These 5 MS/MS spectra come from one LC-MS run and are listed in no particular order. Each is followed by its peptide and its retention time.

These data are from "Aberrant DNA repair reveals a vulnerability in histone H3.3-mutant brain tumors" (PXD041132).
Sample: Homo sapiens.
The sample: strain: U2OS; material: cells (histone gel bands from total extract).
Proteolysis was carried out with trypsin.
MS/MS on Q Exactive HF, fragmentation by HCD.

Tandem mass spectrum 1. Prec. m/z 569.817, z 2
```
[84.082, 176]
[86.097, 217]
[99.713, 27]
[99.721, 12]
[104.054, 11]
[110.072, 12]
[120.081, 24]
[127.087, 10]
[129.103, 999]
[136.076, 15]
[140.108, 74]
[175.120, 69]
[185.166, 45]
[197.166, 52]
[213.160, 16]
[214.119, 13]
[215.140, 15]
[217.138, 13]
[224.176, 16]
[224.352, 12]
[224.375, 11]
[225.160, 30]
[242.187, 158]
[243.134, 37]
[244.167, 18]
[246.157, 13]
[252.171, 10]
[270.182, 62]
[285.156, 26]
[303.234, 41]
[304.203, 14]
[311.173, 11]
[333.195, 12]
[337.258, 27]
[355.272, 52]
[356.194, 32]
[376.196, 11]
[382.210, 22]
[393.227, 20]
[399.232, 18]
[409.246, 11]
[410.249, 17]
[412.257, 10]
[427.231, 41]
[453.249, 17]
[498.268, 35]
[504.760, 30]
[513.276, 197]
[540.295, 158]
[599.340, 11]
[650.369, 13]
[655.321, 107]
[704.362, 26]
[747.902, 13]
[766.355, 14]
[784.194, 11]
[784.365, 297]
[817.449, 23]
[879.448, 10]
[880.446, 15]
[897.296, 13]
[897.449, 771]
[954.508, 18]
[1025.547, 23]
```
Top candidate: LKLEDFFAR
Match probability: 0.99
Interpreted peaks:
```
[84.082, 176] [imm K-17]
[86.097, 217] [imm L/I]
[99.713, 27] [?]
[99.721, 12] [?]
[104.054, 11] [?]
[110.072, 12] [?]
[120.081, 24] [imm F]
[127.087, 10] [?]
[129.103, 999] [?]
[136.076, 15] [?]
[140.108, 74] [?]
[175.120, 69] [y1]
[185.166, 45] [?]
[197.166, 52] [?]
[213.160, 16] [?]
[214.119, 13] [?]
[215.140, 15] [internal-LE-28]
[217.138, 13] [?]
[224.176, 16] [b2-18]
[224.352, 12] [?]
[224.375, 11] [?]
[225.160, 30] [b2-17]
[242.187, 158] [b2]
[243.134, 37] [internal-LE]
[244.167, 18] [?]
[246.157, 13] [y2]
[252.171, 10] [?]
[270.182, 62] [?]
[285.156, 26] [?]
[303.234, 41] [?]
[304.203, 14] [?]
[311.173, 11] [?]
[333.195, 12] [?]
[337.258, 27] [b3-18]
[355.272, 52] [b3]
[356.194, 32] [?]
[376.196, 11] [y3-17]
[382.210, 22] [?]
[393.227, 20] [y3]
[399.232, 18] [?]
[409.246, 11] [?]
[410.249, 17] [?]
[412.257, 10] [?]
[427.231, 41] [?]
[453.249, 17] [?]
[498.268, 35] [?]
[504.760, 30] [y8-17(2+)]
[513.276, 197] [y8(2+)]
[540.295, 158] [y4]
[599.340, 11] [b5]
[650.369, 13] [?]
[655.321, 107] [y5]
[704.362, 26] [?]
[747.902, 13] [?]
[766.355, 14] [y6-18]
[784.194, 11] [?]
[784.365, 297] [y6]
[817.449, 23] [?]
[879.448, 10] [?]
[880.446, 15] [?]
[897.296, 13] [?]
[897.449, 771] [y7]
[954.508, 18] [?]
[1025.547, 23] [y8]
```
RT: 58.4 min

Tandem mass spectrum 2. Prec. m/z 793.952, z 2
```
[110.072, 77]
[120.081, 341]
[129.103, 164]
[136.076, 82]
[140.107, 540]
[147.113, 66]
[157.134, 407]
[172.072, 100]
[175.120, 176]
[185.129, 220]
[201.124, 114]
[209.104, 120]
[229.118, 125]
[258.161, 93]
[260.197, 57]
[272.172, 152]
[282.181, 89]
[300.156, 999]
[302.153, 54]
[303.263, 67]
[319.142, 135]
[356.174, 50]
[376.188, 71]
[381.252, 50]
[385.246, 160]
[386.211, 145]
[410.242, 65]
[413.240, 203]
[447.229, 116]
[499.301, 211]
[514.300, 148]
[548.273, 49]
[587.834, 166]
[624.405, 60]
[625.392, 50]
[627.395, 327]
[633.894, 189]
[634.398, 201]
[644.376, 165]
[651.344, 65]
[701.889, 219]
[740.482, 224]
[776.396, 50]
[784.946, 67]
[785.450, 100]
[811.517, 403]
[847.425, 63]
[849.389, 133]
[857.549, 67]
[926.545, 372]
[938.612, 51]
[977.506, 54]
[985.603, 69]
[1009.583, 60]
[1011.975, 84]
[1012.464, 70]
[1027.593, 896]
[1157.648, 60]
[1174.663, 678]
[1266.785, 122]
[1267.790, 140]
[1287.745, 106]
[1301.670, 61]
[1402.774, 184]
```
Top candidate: AIDLFTDAIKLNPR
Match probability: 0.99
Interpreted peaks:
```
[110.072, 77] [?]
[120.081, 341] [imm F]
[129.103, 164] [?]
[136.076, 82] [?]
[140.107, 540] [?]
[147.113, 66] [?]
[157.134, 407] [a2]
[172.072, 100] [?]
[175.120, 176] [y1]
[185.129, 220] [b2]
[201.124, 114] [internal-ID-28]
[209.104, 120] [?]
[229.118, 125] [internal-ID]
[258.161, 93] [?]
[260.197, 57] [?]
[272.172, 152] [y2]
[282.181, 89] [?]
[300.156, 999] [b3]
[302.153, 54] [?]
[303.263, 67] [?]
[319.142, 135] [?]
[356.174, 50] [?]
[376.188, 71] [internal-DLF]
[381.252, 50] [?]
[385.246, 160] [a4]
[386.211, 145] [y3]
[410.242, 65] [?]
[413.240, 203] [b4]
[447.229, 116] [?]
[499.301, 211] [y4]
[514.300, 148] [y9(2+)]
[548.273, 49] [?]
[587.834, 166] [y10(2+)]
[624.405, 60] [?]
[625.392, 50] [?]
[627.395, 327] [y5]
[633.894, 189] [?]
[634.398, 201] [?]
[644.376, 165] [y11(2+)]
[651.344, 65] [?]
[701.889, 219] [y12(2+)]
[740.482, 224] [y6]
[776.396, 50] [?]
[784.946, 67] [prec-18(2+)]
[785.450, 100] [prec-18(2+) iso1]
[811.517, 403] [y7]
[847.425, 63] [b8]
[849.389, 133] [?]
[857.549, 67] [?]
[926.545, 372] [y8]
[938.612, 51] [?]
[977.506, 54] [?]
[985.603, 69] [?]
[1009.583, 60] [y9-18]
[1011.975, 84] [?]
[1012.464, 70] [?]
[1027.593, 896] [y9]
[1157.648, 60] [?]
[1174.663, 678] [y10]
[1266.785, 122] [?]
[1267.790, 140] [?]
[1287.745, 106] [y11]
[1301.670, 61] [?]
[1402.774, 184] [y12]
```
RT: 60.4 min

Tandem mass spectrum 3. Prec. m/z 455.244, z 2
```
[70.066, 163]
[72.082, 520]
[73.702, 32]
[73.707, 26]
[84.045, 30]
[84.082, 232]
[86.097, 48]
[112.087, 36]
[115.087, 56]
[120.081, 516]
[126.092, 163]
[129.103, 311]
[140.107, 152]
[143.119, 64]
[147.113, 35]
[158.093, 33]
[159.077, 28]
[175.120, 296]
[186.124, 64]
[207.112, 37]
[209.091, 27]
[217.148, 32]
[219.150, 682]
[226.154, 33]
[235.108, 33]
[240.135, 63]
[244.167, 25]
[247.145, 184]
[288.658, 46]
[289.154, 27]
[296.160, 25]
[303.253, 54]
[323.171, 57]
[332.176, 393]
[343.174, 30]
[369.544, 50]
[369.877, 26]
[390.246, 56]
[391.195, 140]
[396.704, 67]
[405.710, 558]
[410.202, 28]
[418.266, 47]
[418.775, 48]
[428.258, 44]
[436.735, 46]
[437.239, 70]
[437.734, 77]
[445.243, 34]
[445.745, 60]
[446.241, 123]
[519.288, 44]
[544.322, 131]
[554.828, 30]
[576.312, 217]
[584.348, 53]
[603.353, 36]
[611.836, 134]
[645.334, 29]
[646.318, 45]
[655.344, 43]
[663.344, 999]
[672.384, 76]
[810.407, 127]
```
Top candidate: VFSGKSER
Match probability: 0.99
Interpreted peaks:
```
[70.066, 163] [?]
[72.082, 520] [imm V]
[73.702, 32] [?]
[73.707, 26] [?]
[84.045, 30] [imm E-18]
[84.082, 232] [imm K-17]
[86.097, 48] [?]
[112.087, 36] [imm R-17]
[115.087, 56] [?]
[120.081, 516] [imm F]
[126.092, 163] [?]
[129.103, 311] [?]
[140.107, 152] [?]
[143.119, 64] [?]
[147.113, 35] [?]
[158.093, 33] [y1-17]
[159.077, 28] [?]
[175.120, 296] [y1]
[186.124, 64] [internal-GK]
[207.112, 37] [internal-FS-28]
[209.091, 27] [?]
[217.148, 32] [?]
[219.150, 682] [a2]
[226.154, 33] [?]
[235.108, 33] [internal-FS]
[240.135, 63] [?]
[244.167, 25] [?]
[247.145, 184] [b2]
[288.658, 46] [y5(2+)]
[289.154, 27] [?]
[296.160, 25] [?]
[303.253, 54] [?]
[323.171, 57] [y6-18(2+)]
[332.176, 393] [y6(2+)]
[343.174, 30] [?]
[369.544, 50] [?]
[369.877, 26] [?]
[390.246, 56] [?]
[391.195, 140] [b4]
[396.704, 67] [y7-18(2+)]
[405.710, 558] [y7(2+)]
[410.202, 28] [?]
[418.266, 47] [?]
[418.775, 48] [?]
[428.258, 44] [?]
[436.735, 46] [?]
[437.239, 70] [?]
[437.734, 77] [?]
[445.243, 34] [?]
[445.745, 60] [?]
[446.241, 123] [prec-18(2+)]
[519.288, 44] [b5]
[544.322, 131] [?]
[554.828, 30] [?]
[576.312, 217] [y5]
[584.348, 53] [?]
[603.353, 36] [?]
[611.836, 134] [?]
[645.334, 29] [y6-18]
[646.318, 45] [y6-17]
[655.344, 43] [?]
[663.344, 999] [y6]
[672.384, 76] [?]
[810.407, 127] [y7]
```
RT: 26.0 min

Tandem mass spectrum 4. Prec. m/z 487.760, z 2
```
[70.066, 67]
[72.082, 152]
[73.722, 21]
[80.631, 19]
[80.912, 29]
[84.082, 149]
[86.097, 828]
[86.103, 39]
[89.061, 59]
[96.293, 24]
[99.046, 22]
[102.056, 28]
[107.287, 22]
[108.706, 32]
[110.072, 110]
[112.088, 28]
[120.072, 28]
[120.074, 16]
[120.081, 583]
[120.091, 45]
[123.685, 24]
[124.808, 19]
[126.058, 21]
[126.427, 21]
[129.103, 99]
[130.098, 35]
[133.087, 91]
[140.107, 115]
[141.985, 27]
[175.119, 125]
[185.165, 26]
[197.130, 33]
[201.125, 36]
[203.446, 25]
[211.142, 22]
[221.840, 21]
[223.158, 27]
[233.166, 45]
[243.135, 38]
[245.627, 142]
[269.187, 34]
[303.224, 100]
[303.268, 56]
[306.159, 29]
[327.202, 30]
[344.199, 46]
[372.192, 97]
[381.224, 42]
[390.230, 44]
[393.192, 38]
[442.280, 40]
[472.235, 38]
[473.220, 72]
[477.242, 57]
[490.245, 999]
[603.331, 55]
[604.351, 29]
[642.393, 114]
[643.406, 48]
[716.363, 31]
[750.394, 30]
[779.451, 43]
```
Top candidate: [Gln->pyro-Glu]-QLFLPSMR
Match probability: 0.99
Interpreted peaks:
```
[70.066, 67] [imm P]
[72.082, 152] [?]
[73.722, 21] [?]
[80.631, 19] [?]
[80.912, 29] [?]
[84.082, 149] [?]
[86.097, 828] [imm L/I]
[86.103, 39] [?]
[89.061, 59] [?]
[96.293, 24] [?]
[99.046, 22] [?]
[102.056, 28] [?]
[107.287, 22] [?]
[108.706, 32] [?]
[110.072, 110] [?]
[112.088, 28] [imm R-17]
[120.072, 28] [?]
[120.074, 16] [?]
[120.081, 583] [imm F]
[120.091, 45] [?]
[123.685, 24] [?]
[124.808, 19] [?]
[126.058, 21] [?]
[126.427, 21] [?]
[129.103, 99] [?]
[130.098, 35] [?]
[133.087, 91] [?]
[140.107, 115] [?]
[141.985, 27] [?]
[175.119, 125] [y1]
[185.165, 26] [?]
[197.130, 33] [a2]
[201.125, 36] [?]
[203.446, 25] [?]
[211.142, 22] [internal-LP]
[221.840, 21] [?]
[223.158, 27] [?]
[233.166, 45] [?]
[243.135, 38] [?]
[245.627, 142] [y4(2+)]
[269.187, 34] [?]
[303.224, 100] [?]
[303.268, 56] [?]
[306.159, 29] [y2]
[327.202, 30] [?]
[344.199, 46] [a3]
[372.192, 97] [b3]
[381.224, 42] [?]
[390.230, 44] [?]
[393.192, 38] [y3]
[442.280, 40] [?]
[472.235, 38] [y4-18]
[473.220, 72] [y4-17]
[477.242, 57] [?]
[490.245, 999] [y4]
[603.331, 55] [y5]
[604.351, 29] [?]
[642.393, 114] [?]
[643.406, 48] [?]
[716.363, 31] [?]
[750.394, 30] [y6]
[779.451, 43] [?]
```
RT: 63.4 min

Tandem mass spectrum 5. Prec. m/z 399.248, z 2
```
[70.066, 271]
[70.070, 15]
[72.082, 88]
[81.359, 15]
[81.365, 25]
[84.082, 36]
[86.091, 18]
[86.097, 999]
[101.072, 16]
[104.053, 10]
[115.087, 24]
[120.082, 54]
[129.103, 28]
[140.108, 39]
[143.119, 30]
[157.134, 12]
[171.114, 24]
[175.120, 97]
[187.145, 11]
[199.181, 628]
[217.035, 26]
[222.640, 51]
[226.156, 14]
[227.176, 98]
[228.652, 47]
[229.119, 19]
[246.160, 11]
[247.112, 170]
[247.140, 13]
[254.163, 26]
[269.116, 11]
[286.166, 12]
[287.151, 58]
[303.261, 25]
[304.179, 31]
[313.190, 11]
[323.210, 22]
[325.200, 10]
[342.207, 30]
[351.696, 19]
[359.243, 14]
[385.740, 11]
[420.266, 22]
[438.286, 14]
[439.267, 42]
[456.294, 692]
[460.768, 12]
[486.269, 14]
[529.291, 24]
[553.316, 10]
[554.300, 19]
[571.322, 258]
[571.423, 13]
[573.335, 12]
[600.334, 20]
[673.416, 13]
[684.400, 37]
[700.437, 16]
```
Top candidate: IIDPLAR
Match probability: 0.99
Interpreted peaks:
```
[70.066, 271] [imm P]
[70.070, 15] [?]
[72.082, 88] [?]
[81.359, 15] [?]
[81.365, 25] [?]
[84.082, 36] [?]
[86.091, 18] [?]
[86.097, 999] [imm L/I]
[101.072, 16] [?]
[104.053, 10] [?]
[115.087, 24] [?]
[120.082, 54] [?]
[129.103, 28] [?]
[140.108, 39] [?]
[143.119, 30] [?]
[157.134, 12] [?]
[171.114, 24] [?]
[175.120, 97] [y1]
[187.145, 11] [?]
[199.181, 628] [a2]
[217.035, 26] [?]
[222.640, 51] [?]
[226.156, 14] [?]
[227.176, 98] [b2]
[228.652, 47] [y4(2+)]
[229.119, 19] [internal-ID]
[246.160, 11] [y2]
[247.112, 170] [?]
[247.140, 13] [?]
[254.163, 26] [?]
[269.116, 11] [?]
[286.166, 12] [y5(2+)]
[287.151, 58] [?]
[303.261, 25] [?]
[304.179, 31] [?]
[313.190, 11] [?]
[323.210, 22] [?]
[325.200, 10] [?]
[342.207, 30] [b3]
[351.696, 19] [?]
[359.243, 14] [y3]
[385.740, 11] [?]
[420.266, 22] [?]
[438.286, 14] [y4-18]
[439.267, 42] [y4-17]
[456.294, 692] [y4]
[460.768, 12] [?]
[486.269, 14] [?]
[529.291, 24] [?]
[553.316, 10] [y5-18]
[554.300, 19] [y5-17]
[571.322, 258] [y5]
[571.423, 13] [?]
[573.335, 12] [?]
[600.334, 20] [?]
[673.416, 13] [?]
[684.400, 37] [y6]
[700.437, 16] [?]
```
RT: 39.5 min